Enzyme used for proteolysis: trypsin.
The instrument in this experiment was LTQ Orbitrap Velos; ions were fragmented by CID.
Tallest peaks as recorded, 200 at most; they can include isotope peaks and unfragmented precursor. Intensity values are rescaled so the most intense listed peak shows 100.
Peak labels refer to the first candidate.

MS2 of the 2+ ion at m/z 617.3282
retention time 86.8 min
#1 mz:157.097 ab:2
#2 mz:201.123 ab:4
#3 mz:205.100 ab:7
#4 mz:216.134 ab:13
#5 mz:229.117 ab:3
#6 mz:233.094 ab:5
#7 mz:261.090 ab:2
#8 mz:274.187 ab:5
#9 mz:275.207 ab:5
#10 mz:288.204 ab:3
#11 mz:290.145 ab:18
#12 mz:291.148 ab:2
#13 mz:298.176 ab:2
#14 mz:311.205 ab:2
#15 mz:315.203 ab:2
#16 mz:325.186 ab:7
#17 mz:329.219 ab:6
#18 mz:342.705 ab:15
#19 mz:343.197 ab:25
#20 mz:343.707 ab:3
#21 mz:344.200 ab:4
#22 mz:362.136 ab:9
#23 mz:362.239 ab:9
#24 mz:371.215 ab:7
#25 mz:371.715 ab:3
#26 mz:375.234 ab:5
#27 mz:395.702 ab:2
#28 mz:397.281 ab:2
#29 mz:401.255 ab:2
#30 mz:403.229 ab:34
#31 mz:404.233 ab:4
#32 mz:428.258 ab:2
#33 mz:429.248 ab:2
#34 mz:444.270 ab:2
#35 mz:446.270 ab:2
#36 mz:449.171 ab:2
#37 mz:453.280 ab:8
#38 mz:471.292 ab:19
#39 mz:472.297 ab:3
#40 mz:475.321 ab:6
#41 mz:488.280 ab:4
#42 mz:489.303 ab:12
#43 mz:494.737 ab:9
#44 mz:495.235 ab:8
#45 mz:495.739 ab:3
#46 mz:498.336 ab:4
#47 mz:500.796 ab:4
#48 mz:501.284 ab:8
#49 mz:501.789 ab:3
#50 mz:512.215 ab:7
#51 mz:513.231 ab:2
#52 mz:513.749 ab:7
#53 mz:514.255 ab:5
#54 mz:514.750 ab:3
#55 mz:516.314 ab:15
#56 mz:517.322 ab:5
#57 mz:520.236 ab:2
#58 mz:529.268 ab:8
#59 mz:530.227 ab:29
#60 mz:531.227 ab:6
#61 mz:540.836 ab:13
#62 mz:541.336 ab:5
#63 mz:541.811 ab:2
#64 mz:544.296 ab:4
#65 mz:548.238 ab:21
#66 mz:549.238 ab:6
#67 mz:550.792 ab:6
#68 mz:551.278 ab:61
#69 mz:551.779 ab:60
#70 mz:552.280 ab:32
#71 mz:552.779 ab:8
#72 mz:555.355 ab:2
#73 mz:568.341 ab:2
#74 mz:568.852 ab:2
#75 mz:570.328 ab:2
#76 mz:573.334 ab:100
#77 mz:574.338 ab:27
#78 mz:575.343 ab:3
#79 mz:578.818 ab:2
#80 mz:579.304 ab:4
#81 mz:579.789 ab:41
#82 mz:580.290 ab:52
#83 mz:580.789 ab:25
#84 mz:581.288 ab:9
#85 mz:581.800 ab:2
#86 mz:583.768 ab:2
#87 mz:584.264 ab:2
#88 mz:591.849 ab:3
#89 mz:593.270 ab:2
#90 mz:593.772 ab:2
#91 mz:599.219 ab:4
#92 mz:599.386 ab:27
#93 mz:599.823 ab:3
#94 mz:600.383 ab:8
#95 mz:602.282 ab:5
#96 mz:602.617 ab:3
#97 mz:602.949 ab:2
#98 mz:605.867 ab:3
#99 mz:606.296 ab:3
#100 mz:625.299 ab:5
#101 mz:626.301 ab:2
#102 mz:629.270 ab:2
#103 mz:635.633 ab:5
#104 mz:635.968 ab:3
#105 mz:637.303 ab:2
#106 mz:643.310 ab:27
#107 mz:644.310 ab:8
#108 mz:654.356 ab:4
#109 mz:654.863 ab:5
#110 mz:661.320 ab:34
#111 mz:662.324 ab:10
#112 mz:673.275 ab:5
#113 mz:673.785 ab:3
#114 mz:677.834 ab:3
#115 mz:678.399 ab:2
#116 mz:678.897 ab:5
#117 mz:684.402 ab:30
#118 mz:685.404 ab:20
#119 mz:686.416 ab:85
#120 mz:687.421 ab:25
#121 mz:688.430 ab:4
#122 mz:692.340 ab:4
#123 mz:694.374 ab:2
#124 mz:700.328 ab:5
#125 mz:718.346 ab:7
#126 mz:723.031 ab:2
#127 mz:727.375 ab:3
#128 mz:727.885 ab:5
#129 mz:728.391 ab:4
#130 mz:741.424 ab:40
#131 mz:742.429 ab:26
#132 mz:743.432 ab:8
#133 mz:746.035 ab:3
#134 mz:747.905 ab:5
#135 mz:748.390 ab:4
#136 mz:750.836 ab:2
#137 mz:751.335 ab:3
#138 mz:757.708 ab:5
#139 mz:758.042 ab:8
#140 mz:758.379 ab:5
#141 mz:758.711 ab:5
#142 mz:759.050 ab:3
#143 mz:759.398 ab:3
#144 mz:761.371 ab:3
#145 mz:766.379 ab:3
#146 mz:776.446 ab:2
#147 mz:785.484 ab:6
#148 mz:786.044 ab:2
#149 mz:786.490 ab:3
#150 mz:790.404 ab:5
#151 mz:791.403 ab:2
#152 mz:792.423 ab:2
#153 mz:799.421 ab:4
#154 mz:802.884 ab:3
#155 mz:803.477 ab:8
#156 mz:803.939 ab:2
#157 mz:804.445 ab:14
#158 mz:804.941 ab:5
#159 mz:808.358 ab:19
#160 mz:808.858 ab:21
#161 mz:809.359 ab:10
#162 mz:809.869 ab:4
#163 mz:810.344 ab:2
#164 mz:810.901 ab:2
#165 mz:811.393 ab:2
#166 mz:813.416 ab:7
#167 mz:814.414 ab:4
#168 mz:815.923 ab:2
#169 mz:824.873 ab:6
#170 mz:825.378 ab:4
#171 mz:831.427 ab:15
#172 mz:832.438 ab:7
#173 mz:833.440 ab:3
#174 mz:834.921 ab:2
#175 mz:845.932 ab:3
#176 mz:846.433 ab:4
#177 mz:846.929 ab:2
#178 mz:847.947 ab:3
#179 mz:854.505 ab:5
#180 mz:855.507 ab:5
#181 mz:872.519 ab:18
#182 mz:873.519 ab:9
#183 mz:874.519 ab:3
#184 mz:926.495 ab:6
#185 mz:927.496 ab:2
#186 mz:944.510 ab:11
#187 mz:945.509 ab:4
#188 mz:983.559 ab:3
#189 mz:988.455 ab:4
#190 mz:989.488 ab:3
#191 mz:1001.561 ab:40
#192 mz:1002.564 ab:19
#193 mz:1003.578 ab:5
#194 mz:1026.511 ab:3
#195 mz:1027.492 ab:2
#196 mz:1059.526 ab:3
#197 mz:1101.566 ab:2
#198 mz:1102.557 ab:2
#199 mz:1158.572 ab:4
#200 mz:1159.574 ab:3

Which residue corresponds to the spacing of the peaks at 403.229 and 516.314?
The residue mass of leucine or isoleucine (L/I) is 113.084, which matches the gap of 113.085.

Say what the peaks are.
mz,ion
290.145,y2
403.229,y3
516.314,y4
573.334,y5
686.416,y6
785.484,y7
872.519,y8
1001.561,y9
501.284,y9++
233.094,b2
362.136,b3
449.171,b4
548.238,b5
661.320,b6
718.346,b7
831.427,b8
944.510,b9
1059.526,b10
854.505,y8-H2O
530.227,b5-H2O
643.310,b6-H2O
700.328,b7-H2O
813.416,b8-H2O
926.495,b9-H2O
205.100,a2
201.123,LD-CO internal
229.117,LD internal
261.090,ME internal
397.281,LGLL internal
291.148,y2 isotope
404.233,y3 isotope
501.789,y9++ isotope
517.322,y4 isotope
531.227,b5-H2O isotope
549.238,b5 isotope
574.338,y5 isotope
575.343,y5 2nd isotope
644.310,b6-H2O isotope
662.324,b6 isotope
687.421,y6 isotope
688.430,y6 2nd isotope
786.490,y7 isotope
814.414,b8-H2O isotope
855.507,y8-H2O isotope
873.519,y8 isotope
874.519,y8 2nd isotope
927.496,b9-H2O isotope
945.509,b9 isotope
1002.564,y9 isotope

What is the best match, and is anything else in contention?
1) TMESVLGLLDR - 99%

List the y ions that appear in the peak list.
y2, y3, y4, y5, y6, y7, y8 and y9.

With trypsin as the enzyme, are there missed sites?
There are none.

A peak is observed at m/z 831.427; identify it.
Ion b8 is the peak at m/z 831.427: the first 8 residues (TMESVLGL), charge 1+.